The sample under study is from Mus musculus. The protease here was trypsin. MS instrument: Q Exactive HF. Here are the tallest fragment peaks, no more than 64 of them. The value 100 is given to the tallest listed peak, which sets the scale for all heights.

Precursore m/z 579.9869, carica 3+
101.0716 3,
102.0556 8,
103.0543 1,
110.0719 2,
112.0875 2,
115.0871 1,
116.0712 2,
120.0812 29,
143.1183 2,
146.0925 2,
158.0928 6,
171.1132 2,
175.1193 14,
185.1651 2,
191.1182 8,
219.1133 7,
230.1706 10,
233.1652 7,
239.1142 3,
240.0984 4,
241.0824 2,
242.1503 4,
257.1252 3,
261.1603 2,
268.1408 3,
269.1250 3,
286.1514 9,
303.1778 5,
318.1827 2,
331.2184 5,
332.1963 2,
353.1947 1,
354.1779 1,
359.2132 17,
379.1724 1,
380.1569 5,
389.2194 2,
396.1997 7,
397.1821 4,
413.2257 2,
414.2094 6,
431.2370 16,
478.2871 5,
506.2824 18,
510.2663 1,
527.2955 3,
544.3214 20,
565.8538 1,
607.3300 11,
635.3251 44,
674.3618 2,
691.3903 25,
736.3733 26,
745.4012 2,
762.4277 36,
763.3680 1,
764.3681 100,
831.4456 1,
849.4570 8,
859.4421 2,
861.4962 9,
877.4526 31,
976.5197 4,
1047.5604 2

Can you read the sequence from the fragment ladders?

The precursor at m/z 579.9869, charge 3+, has a neutral mass of 1736.939 Da.

Stepping through the y ions from the C-terminus, beginning from water plus a proton (19.018):
y1 175.1193: +156.1015 = R
y2 303.1778: +128.0585 = Q
y3 431.2370: +128.0592 = Q
y4 544.3214: +113.0844 = L/I
y5 691.3903: +147.0689 = F
y6 762.4277: +71.0374 = A
y7 861.4962: +99.0685 = V
How far from the last y ion to MH+? 876.45 = a gap (residues unknown)

For the b series, read from the N-terminus and start from a proton (1.007):
b1 359.2132: +358.2059 = E with the terminal +229.16
b2 506.2824: +147.0692 = F
b3 635.3251: +129.0427 = E
b4 764.3681: +129.0430 = E
b5 877.4526: +113.0845 = L/I
b6 976.5197: +99.0671 = V
b7 1047.5604: +71.0407 = A

The match is the peptide (+229.16)-EFEELVAFIQQR. Its calculated mass is 1736.930 Da. The mass differences alone cannot distinguish L from I.

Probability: 99%
Peak identities: 175.1193: y1 +R; 303.1778: y2 +Q; 431.2370: y3 +Q; 544.3214: y4 +I; 691.3903: y5 +F; 762.4277: y6 +A; 861.4962: y7 +V; 359.2132: b1 +(+229.16)-E; 506.2824: b2 +F; 635.3251: b3 +E; 764.3681: b4 +E; 877.4526: b5 +L; 976.5197: b6 +V; 1047.5604: b7 +A; 158.0928: y1-NH3; 286.1514: y2-NH3; 413.2257: y3-H2O; 414.2094: y3-NH3; 527.2955: y4-NH3; 674.3618: y5-NH3; 745.4012: y6-NH3; 859.4421: b5-H2O; 331.2184: a1; 478.2871: a2; 607.3300: a3; 736.3733: a4; 849.4570: a5; 143.1183: int(VA-CO); 171.1132: int(VA); 191.1182: int(AF-CO); 219.1133: int(AF); 233.1652: int(FI-CO); 242.1503: int(IQ); 257.1252: int(QQ); 261.1603: int(FI); 318.1827: int(VAF); 332.1963: int(AFI); 389.2194: int(FIQ); 101.0716: imm. Q; 102.0556: imm. E; 112.0875: imm. R-NH3; 120.0812: imm. F; 230.1706: whole tag